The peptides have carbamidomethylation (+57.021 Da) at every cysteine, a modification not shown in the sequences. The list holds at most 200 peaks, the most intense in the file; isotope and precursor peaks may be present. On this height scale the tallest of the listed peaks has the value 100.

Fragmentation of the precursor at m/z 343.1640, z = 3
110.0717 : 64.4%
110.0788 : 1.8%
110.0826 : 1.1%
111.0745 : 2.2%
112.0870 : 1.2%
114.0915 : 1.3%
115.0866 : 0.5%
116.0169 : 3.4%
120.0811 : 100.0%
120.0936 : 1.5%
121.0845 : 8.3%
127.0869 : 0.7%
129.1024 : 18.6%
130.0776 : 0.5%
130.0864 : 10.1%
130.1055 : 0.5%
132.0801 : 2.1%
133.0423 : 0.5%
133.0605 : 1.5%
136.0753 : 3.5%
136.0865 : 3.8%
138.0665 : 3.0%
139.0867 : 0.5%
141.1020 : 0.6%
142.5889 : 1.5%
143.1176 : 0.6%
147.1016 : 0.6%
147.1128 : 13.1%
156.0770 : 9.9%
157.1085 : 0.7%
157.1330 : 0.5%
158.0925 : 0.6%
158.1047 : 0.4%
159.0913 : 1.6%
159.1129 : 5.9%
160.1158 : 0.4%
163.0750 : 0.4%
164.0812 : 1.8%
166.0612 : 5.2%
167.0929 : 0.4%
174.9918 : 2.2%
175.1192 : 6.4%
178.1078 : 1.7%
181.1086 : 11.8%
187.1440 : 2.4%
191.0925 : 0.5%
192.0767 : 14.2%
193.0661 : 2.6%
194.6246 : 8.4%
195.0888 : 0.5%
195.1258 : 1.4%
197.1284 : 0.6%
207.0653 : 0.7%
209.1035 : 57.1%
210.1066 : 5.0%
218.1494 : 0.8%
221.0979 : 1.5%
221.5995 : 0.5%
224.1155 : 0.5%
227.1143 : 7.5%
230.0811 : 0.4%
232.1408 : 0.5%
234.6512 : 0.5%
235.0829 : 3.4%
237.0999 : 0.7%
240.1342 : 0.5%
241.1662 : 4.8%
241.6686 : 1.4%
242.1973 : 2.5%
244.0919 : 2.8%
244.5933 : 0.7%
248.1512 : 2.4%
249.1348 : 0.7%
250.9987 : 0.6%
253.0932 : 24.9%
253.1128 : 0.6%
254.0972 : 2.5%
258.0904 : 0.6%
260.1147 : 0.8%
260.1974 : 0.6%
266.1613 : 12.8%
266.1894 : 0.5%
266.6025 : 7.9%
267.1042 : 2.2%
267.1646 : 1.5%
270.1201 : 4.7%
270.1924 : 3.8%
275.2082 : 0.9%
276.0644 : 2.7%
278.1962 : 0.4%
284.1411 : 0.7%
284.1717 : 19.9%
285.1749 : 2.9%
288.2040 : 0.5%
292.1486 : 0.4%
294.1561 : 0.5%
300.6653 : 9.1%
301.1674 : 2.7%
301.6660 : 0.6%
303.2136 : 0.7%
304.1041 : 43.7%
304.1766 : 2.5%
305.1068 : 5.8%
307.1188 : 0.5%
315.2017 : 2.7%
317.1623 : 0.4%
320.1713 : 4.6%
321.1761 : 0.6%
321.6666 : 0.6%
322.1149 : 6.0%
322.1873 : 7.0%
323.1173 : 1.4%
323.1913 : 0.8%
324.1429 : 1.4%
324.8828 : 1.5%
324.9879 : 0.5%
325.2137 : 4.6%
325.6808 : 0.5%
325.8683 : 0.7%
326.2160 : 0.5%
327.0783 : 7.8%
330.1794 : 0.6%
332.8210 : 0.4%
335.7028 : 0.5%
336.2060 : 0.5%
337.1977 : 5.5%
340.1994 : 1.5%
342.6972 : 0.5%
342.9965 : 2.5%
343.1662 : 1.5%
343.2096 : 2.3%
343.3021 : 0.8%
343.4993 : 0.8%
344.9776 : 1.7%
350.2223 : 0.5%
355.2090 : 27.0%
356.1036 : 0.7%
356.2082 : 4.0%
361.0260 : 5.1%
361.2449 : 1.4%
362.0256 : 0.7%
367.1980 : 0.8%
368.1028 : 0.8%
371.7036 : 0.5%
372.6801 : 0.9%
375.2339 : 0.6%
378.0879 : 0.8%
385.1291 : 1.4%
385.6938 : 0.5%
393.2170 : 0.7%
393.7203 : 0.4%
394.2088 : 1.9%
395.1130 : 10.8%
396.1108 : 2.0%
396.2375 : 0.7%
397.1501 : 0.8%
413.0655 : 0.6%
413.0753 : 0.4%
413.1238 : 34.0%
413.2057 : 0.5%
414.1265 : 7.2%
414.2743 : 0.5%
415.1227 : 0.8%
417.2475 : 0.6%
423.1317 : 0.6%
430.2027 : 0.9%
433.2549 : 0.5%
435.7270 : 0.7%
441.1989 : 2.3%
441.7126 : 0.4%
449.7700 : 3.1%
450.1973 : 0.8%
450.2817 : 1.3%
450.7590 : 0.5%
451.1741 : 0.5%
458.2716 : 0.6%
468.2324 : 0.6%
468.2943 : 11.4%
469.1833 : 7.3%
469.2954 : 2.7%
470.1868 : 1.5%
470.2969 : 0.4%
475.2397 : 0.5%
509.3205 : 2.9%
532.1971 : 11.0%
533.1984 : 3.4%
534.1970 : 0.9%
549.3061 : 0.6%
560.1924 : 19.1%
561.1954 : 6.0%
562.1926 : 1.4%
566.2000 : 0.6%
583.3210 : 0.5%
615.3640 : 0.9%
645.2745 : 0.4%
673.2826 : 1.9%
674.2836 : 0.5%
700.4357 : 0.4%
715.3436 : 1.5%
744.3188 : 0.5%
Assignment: HN[+0.9840]CFLAHK - 0.99
Mods: deamidation on N2 | Formula: C45H66N14O12S | Bond coverage: 6 of 7 | Protein: Alpha-fetoprotein (AFP, P02771) | Location: 122-129 | Taxon: Homo sapiens | Stretches of unproven order: H1-N2
Assignments: 147.11 [y1 +K], 284.17 [y2 +H], 142.59 [y2^2+], 355.21 [y3 +A], 178.11 [y3^2+], 468.29 [y4 +L], 234.65 [y4^2+], 615.36 [y5 +F], 253.09 [b2 +HN[+0.9840]], 413.12 [b3 +C], 207.07 [b3^2+], 560.19 [b4 +F], 673.28 [b5 +L], 744.32 [b6 +A], 129.10 [y1-H2O], 130.09 [y1-NH3], 266.16 [y2-H2O], 337.20 [y3-H2O], 450.28 [y4-H2O], 235.08 [b2-H2O], 395.11 [b3-H2O], 385.13 [a3], 532.20 [a4], 343.17 [precursor^3+], 181.11 [internal-AH-CO], 209.10 [internal-AH], 276.06 [internal-N[+0.9840]C], 322.19 [internal-LAH], 423.13 [internal-N[+0.9840]CF], 110.07 [imm H], 120.08 [imm F], 133.04 [imm C(cam)], 111.07 [imm H M+1], 121.08 [imm F M+1], 130.11 [y1-H2O M+1], 210.11 [internal-AH M+1], 254.10 [b2 M+1], 285.17 [y2 M+1], 323.19 [internal-LAH M+1], 343.50 [precursor^3+ M+1], 414.13 [b3 M+1], 469.30 [y4 M+1], 470.30 [y4 M+2], 533.20 [a4 M+1], 534.20 [a4 M+2], 561.20 [b4 M+1], 674.28 [b5 M+1]

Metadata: The material is from Homo sapiens. The sample: strain: LN308 glioblastoma cell line; material: conditioned medium (secretome); medium: serum-free DMEM; extract: ethanol-precipitated proteins, tryptic digest. Enzymatic digestion was performed using trypsin. Peptides were fragmented with HCD and the spectra were recorded on Q Exactive.